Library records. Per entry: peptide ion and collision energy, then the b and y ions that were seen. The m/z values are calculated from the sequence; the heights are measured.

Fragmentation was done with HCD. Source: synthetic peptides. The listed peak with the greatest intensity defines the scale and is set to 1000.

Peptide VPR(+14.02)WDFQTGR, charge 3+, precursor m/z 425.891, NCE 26
pk 815.420 50 = b6
pk 668.352 100 = b5
pk 608.315 60 = y5
pk 588.799 1000 = y9(2+)
pk 540.273 60 = y8(2+)
pk 472.243 10 = b7(2+)
pk 461.247 120 = y4
pk 334.679 40 = b5(2+)
pk 333.188 220 = y3
pk 232.140 40 = y2
pk 175.119 20 = y1

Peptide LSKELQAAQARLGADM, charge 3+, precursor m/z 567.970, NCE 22
pk 1003.499 70 = y10
pk 969.536 20 = b9
pk 932.462 100 = y9
pk 861.425 440 = y8
pk 841.478 90 = b8
pk 794.909 130 = y15(2+)
pk 776.926 1000 = b15(2+)
pk 770.441 140 = b7
pk 751.393 70 = y14(2+)
pk 733.366 350 = y7
pk 719.412 490 = b14(2+)
pk 699.404 100 = b6
pk 683.894 150 = b13(2+)
pk 662.329 130 = y6
pk 655.383 130 = b12(2+)
pk 598.841 190 = b11(2+)
pk 571.345 50 = b5
pk 566.282 40 = y11(2+)
pk 520.790 50 = b10(2+)
pk 506.228 80 = y5
pk 502.253 60 = y10(2+)
pk 485.272 210 = b9(2+)
pk 466.735 100 = y9(2+)
pk 458.261 10 = b4
pk 431.216 130 = y8(2+)
pk 421.243 310 = b8(2+)
pk 393.144 40 = y4
pk 385.724 280 = b7(2+)
pk 367.187 20 = y7(2+)
pk 350.205 130 = b6(2+)
pk 336.122 40 = y3
pk 329.218 20 = b3
pk 265.085 320 = y2
pk 201.123 50 = b2
pk 150.058 360 = y1

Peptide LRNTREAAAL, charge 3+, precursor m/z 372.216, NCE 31
pk 912.501 80 = b8
pk 841.464 40 = b7
pk 492.273 510 = b9(2+)
pk 456.754 1000 = b8(2+)
pk 421.236 480 = b7(2+)
pk 385.717 230 = b6(2+)
pk 321.196 100 = b5(2+)
pk 270.192 30 = b2
pk 203.139 80 = y2
pk 132.102 540 = y1

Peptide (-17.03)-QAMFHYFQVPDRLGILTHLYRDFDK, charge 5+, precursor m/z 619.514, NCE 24
pk 1135.503 10 = b9
pk 1036.435 120 = b8
pk 908.376 60 = b7
pk 893.940 30 = b15(2+)
pk 837.398 20 = b14(2+)
pk 761.308 50 = b6
pk 729.395 90 = y18(3+)
pk 686.709 150 = y17(3+)
pk 653.686 1000 = y16(3+)
pk 597.799 50 = y9(2+)
pk 568.255 30 = b9(2+)
pk 547.275 50 = y8(2+)
pk 518.721 80 = b8(2+)
pk 478.745 10 = y7(2+)
pk 454.692 20 = b7(2+)
pk 436.563 20 = y10(3+)
pk 314.117 30 = b3
pk 147.113 20 = y1

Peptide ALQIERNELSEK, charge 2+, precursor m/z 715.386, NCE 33
pk 1283.659 710 = b11
pk 1245.643 280 = y10
pk 1154.616 500 = b10
pk 1117.585 480 = y9
pk 1067.584 610 = b9
pk 1004.501 350 = y8
pk 954.500 1000 = b8
pk 875.458 180 = y7
pk 825.458 130 = b7
pk 719.357 70 = y6
pk 711.415 120 = b6
pk 679.867 280 = y11(2+)
pk 642.333 70 = b11(2+)
pk 623.325 590 = y10(2+)
pk 605.314 60 = y5
pk 577.812 20 = b10(2+)
pk 559.296 70 = y9(2+)
pk 555.314 30 = b5
pk 477.754 160 = b8(2+)
pk 476.271 310 = y4
pk 438.233 30 = y7(2+)
pk 426.271 60 = b4
pk 413.233 30 = b7(2+)
pk 363.187 790 = y3
pk 313.187 520 = b3
pk 276.155 380 = y2
pk 185.128 360 = b2
pk 147.113 790 = y1

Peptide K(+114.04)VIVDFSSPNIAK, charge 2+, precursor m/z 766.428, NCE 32
pk 1289.710 120 = y12
pk 1201.621 60 = b10
pk 1190.642 1000 = y11
pk 1077.557 660 = y10
pk 990.525 70 = b8
pk 978.489 600 = y9
pk 903.493 40 = b7
pk 863.462 300 = y8
pk 816.461 30 = b6
pk 716.394 190 = y7
pk 669.393 40 = b5
pk 629.362 150 = y6
pk 554.366 120 = b4
pk 542.330 550 = y5
pk 455.298 430 = b3
pk 445.277 20 = y4
pk 342.214 370 = b2
pk 331.234 40 = y3
pk 218.150 110 = y2
pk 147.113 80 = y1

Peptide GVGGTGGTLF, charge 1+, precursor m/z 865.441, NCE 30
pk 709.352 484 = y8
pk 700.362 452 = b9
pk 652.330 161 = y7
pk 595.309 226 = y6
pk 587.278 581 = b8
pk 486.231 226 = b7
pk 429.209 129 = b6
pk 372.188 742 = b5
pk 279.170 1000 = y2
pk 271.140 323 = b4
pk 166.086 161 = y1
pk 157.097 194 = b2

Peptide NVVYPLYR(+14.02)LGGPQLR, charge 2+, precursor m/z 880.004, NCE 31
pk 1584.890 190 = b14
pk 1283.758 50 = y11
pk 1019.567 70 = b8
pk 773.449 60 = y13(2+)
pk 740.441 240 = y7
pk 723.914 70 = y12(2+)
pk 642.383 280 = y11(2+)
pk 627.357 210 = y6
pk 570.336 60 = y5
pk 537.314 50 = y9(2+)
pk 476.250 70 = b4
pk 313.187 1000 = b3
pk 288.203 50 = y2
pk 214.119 840 = b2
pk 175.119 410 = y1

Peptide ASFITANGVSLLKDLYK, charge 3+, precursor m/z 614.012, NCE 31
pk 1421.800 120 = y13
pk 1320.752 160 = y12
pk 1249.715 400 = y11
pk 884.996 100 = y16(2+)
pk 841.480 190 = y15(2+)
pk 767.946 380 = y14(2+)
pk 711.404 1000 = y13(2+)
pk 660.880 330 = y12(2+)
pk 625.361 290 = y11(2+)
pk 538.287 320 = y4
pk 520.277 50 = b5
pk 423.260 150 = y3
pk 419.229 90 = b4
pk 310.176 290 = y2
pk 306.145 220 = b3
pk 159.076 420 = b2
pk 147.113 240 = y1

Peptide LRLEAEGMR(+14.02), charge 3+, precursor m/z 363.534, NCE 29
pk 583.356 400 = b5
pk 577.276 150 = y5
pk 512.319 910 = b4
pk 506.239 300 = y4
pk 410.205 30 = y7(2+)
pk 383.277 140 = b3
pk 377.197 1000 = y3
pk 320.175 170 = y2
pk 270.192 270 = b2
pk 256.663 30 = b4(2+)
pk 189.135 630 = y1
pk 189.102 30 = y3(2+)

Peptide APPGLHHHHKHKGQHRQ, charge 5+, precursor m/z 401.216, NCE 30
pk 1018.565 60 = y8
pk 890.470 140 = y7
pk 783.904 40 = y12(2+)
pk 753.411 230 = y6
pk 715.375 180 = y11(2+)
pk 646.845 190 = y10(2+)
pk 625.316 650 = y5
pk 611.991 260 = y15(3+)
pk 579.640 530 = y14(3+)
pk 578.316 300 = y9(2+)
pk 568.295 130 = y4
pk 560.633 100 = y13(3+)
pk 556.797 60 = b10(2+)
pk 522.938 210 = y12(3+)
pk 509.786 270 = y8(2+)
pk 477.252 310 = y11(3+)
pk 445.739 520 = y7(2+)
pk 440.236 240 = y3
pk 436.255 100 = b5
pk 431.566 230 = y10(3+)
pk 385.880 200 = y9(3+)
pk 355.690 40 = b7(2+)
pk 340.193 50 = y8(3+)
pk 323.171 60 = b4
pk 313.162 50 = y5(2+)
pk 303.178 100 = y2
pk 297.495 30 = y7(3+)
pk 220.622 50 = y3(2+)
pk 169.097 1000 = b2
pk 147.076 300 = y1

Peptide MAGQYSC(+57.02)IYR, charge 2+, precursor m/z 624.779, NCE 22
pk 1117.510 230 = y9
pk 1074.438 30 = b9
pk 1046.472 780 = y8
pk 989.451 120 = y7
pk 911.375 40 = b8
pk 861.392 1000 = y6
pk 798.291 20 = b7
pk 698.329 640 = y5
pk 638.260 20 = b6
pk 611.297 170 = y4
pk 559.258 210 = y9(2+)
pk 551.228 140 = b5
pk 523.740 210 = y8(2+)
pk 495.229 60 = y7(2+)
pk 451.266 60 = y3
pk 431.200 20 = y6(2+)
pk 388.165 300 = b4
pk 338.182 170 = y2
pk 260.106 90 = b3
pk 203.085 480 = b2
pk 175.119 100 = y1

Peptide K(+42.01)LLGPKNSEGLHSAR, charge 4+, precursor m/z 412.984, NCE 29
pk 1066.589 70 = b10
pk 1009.568 10 = b9
pk 970.470 110 = y9
pk 856.427 120 = y8
pk 769.395 130 = y7
pk 683.365 80 = y13(2+)
pk 640.353 360 = y6
pk 626.823 380 = y12(2+)
pk 598.313 160 = y11(2+)
pk 583.331 80 = y5
pk 551.355 10 = b5
pk 549.786 210 = y10(2+)
pk 533.798 40 = b10(2+)
pk 493.607 490 = y14(3+)
pk 485.739 360 = y9(2+)
pk 470.247 720 = y4
pk 455.913 1000 = y13(3+)
pk 454.302 150 = b4
pk 440.766 10 = b8(2+)
pk 428.717 260 = y8(2+)
pk 418.218 820 = y12(3+)
pk 399.211 440 = y11(3+)
pk 397.281 140 = b3
pk 385.201 60 = y7(2+)
pk 366.860 30 = y10(3+)
pk 333.188 950 = y3
pk 320.680 330 = y6(2+)
pk 292.169 70 = y5(2+)
pk 284.197 340 = b2
pk 265.169 20 = b7(3+)
pk 246.156 130 = y2
pk 235.627 740 = y4(2+)
pk 227.155 10 = b6(3+)
pk 175.119 150 = y1

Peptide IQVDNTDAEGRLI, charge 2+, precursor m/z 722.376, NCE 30
pk 1330.660 30 = y12
pk 1202.601 840 = y11
pk 1103.533 490 = y10
pk 988.506 230 = y9
pk 874.463 150 = y8
pk 773.415 200 = y7
pk 671.336 10 = b6
pk 665.833 50 = y12(2+)
pk 658.388 200 = y6
pk 656.828 160 = b12(2+)
pk 601.804 20 = y11(2+)
pk 600.286 30 = b11(2+)
pk 587.351 100 = y5
pk 458.309 190 = y4
pk 456.245 40 = b4
pk 401.287 20 = y3
pk 341.218 120 = b3
pk 245.186 30 = y2
pk 242.150 1000 = b2
pk 132.102 10 = y1